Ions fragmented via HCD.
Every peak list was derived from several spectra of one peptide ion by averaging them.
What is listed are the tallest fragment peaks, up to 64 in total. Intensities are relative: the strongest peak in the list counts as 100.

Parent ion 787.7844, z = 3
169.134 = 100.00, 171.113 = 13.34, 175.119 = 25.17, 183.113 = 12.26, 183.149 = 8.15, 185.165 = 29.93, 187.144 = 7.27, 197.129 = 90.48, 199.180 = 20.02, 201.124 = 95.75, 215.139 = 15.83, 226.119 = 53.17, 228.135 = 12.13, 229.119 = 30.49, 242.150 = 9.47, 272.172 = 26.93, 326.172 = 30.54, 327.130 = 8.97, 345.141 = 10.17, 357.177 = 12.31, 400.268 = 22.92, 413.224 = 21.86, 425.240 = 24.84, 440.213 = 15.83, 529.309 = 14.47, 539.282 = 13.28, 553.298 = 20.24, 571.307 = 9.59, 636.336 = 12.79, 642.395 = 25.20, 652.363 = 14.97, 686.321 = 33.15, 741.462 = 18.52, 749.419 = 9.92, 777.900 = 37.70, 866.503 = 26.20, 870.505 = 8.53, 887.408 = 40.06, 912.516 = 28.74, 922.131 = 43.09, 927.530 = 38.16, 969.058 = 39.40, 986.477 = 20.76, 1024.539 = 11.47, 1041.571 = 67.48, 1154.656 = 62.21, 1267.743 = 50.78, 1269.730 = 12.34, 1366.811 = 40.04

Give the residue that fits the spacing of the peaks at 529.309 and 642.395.
The gap comes to 113.086. The residue that fits is leucine or isoleucine (L/I), residue mass 113.084.

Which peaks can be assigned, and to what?
y1: 175.12
y2: 272.17
y3: 400.27
y4: 529.31
y5: 642.40
y6: 741.46
y7: 870.51
y8: 927.53
y9: 1041.57
y10: 1154.66
y11: 1267.74
y12: 1366.81
y17^2: 912.52
y18^2: 969.06
b2: 229.12
b3: 326.17
b4: 425.24
y9-17: 1024.54
a2: 201.12
internal-PV-28: 169.13
internal-LG: 171.11
internal-TI-28: 187.14
internal-PV: 197.13
internal-TI: 215.14
internal-LN: 228.14
internal-LGA: 242.15
internal-GADT: 345.14
internal-LGAD: 357.18
internal-PVLGAD: 553.30

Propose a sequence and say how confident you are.
DLPVLGADTIVILNGEVLEKPR (confidence 0.99)

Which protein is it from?
dTTP/UTP pyrophosphatase (yhdE, P25536), residues 63 to 84.

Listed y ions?
y1, y2, y3, y4, y5, y6, y7, y8, y9, y10, y11, y12, y17 and y18.

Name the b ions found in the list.
b2, b3 and b4.